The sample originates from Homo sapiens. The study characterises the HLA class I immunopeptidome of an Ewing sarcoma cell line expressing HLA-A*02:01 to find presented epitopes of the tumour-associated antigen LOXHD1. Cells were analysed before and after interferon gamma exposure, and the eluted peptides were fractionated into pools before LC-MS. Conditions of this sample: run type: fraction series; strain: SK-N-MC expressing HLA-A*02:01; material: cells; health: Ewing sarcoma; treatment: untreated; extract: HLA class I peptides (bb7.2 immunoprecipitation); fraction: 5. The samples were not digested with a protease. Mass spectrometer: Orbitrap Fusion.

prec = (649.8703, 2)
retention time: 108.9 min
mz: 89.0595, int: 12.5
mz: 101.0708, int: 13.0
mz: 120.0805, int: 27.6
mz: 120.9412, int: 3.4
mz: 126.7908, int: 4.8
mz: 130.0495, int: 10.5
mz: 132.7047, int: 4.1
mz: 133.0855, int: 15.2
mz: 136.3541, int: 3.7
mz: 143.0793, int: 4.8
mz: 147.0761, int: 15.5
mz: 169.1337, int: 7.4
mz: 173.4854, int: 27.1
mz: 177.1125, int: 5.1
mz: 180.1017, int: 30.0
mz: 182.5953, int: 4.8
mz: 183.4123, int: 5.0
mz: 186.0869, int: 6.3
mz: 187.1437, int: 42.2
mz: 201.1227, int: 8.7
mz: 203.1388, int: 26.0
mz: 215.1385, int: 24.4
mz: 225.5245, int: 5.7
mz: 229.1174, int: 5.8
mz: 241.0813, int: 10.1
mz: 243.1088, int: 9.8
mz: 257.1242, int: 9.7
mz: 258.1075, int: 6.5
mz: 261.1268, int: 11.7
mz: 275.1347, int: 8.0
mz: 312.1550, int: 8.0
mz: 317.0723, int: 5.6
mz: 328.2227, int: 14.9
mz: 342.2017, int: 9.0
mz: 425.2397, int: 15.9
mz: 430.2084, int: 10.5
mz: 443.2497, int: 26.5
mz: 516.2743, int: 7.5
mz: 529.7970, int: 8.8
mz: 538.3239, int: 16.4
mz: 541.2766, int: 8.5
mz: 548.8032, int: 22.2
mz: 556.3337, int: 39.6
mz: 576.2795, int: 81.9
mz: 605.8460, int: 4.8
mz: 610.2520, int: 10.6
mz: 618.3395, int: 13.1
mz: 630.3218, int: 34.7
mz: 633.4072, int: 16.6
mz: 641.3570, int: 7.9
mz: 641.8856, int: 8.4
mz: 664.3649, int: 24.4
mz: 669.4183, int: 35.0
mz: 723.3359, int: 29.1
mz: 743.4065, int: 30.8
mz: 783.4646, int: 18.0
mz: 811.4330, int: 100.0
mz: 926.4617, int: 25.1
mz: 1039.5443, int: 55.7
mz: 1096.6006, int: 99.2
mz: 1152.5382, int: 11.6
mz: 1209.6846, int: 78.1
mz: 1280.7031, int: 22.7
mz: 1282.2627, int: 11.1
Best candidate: TLLDILNQGQLA
Probability: 99%
Runners-up: none found
Molecular formula: C57H99N15O19
Calculated monoisotopic mass: 1297.7242 Da
Explained intensity: 44%
Bond coverage: 8 of 11
Source protein: Cytokine-like nuclear factor N-PAC (GLYR1, Q49A26)
Residues: 467-478
Protein's organism: Homo sapiens
Neutral mass: 1297.726 Da
Order not fixed by the main ion series: T1-L2, Q8-Q10
Ions assigned:
mz: 89.0595, int: 12.5 "?"
mz: 101.0708, int: 13.0 "imm Q"
mz: 120.0805, int: 27.6 "?"
mz: 120.9412, int: 3.4 "?"
mz: 126.7908, int: 4.8 "?"
mz: 130.0495, int: 10.5 "?"
mz: 132.7047, int: 4.1 "?"
mz: 133.0855, int: 15.2 "?"
mz: 136.3541, int: 3.7 "?"
mz: 143.0793, int: 4.8 "?"
mz: 147.0761, int: 15.5 "?"
mz: 169.1337, int: 7.4 "?"
mz: 173.4854, int: 27.1 "?"
mz: 177.1125, int: 5.1 "?"
mz: 180.1017, int: 30.0 "?"
mz: 182.5953, int: 4.8 "?"
mz: 183.4123, int: 5.0 "?"
mz: 186.0869, int: 6.3 "int. QG"
mz: 187.1437, int: 42.2 "a2+"
mz: 201.1227, int: 8.7 "int. LD-CO"
mz: 203.1388, int: 26.0 "y2+"
mz: 215.1385, int: 24.4 "b2+"
mz: 225.5245, int: 5.7 "?"
mz: 229.1174, int: 5.8 "int. LD"
mz: 241.0813, int: 10.1 "?"
mz: 243.1088, int: 9.8 "int. NQ"
mz: 257.1242, int: 9.7 "?"
mz: 258.1075, int: 6.5 "?"
mz: 261.1268, int: 11.7 "?"
mz: 275.1347, int: 8.0 "?"
mz: 312.1550, int: 8.0 "?"
mz: 317.0723, int: 5.6 "?"
mz: 328.2227, int: 14.9 "b3+"
mz: 342.2017, int: 9.0 "int. LLD"
mz: 425.2397, int: 15.9 "b4-H2O+"
mz: 430.2084, int: 10.5 "?"
mz: 443.2497, int: 26.5 "b4+"
mz: 516.2743, int: 7.5 "y5+"
mz: 529.7970, int: 8.8 "?"
mz: 538.3239, int: 16.4 "b5-H2O+"
mz: 541.2766, int: 8.5 "?"
mz: 548.8032, int: 22.2 "?"
mz: 556.3337, int: 39.6 "b5+"
mz: 576.2795, int: 81.9 "?"
mz: 605.8460, int: 4.8 "?"
mz: 610.2520, int: 10.6 "?"
mz: 618.3395, int: 13.1 "?"
mz: 630.3218, int: 34.7 "y6+"
mz: 633.4072, int: 16.6 "?"
mz: 641.3570, int: 7.9 "precursor-NH3++"
mz: 641.8856, int: 8.4 "?"
mz: 664.3649, int: 24.4 "?"
mz: 669.4183, int: 35.0 "b6+"
mz: 723.3359, int: 29.1 "?"
mz: 743.4065, int: 30.8 "y7+"
mz: 783.4646, int: 18.0 "b7+"
mz: 811.4330, int: 100.0 "?"
mz: 926.4617, int: 25.1 "?"
mz: 1039.5443, int: 55.7 "?"
mz: 1096.6006, int: 99.2 "b10+"
mz: 1152.5382, int: 11.6 "?"
mz: 1209.6846, int: 78.1 "b11+"
mz: 1280.7031, int: 22.7 "?"
mz: 1282.2627, int: 11.1 "?"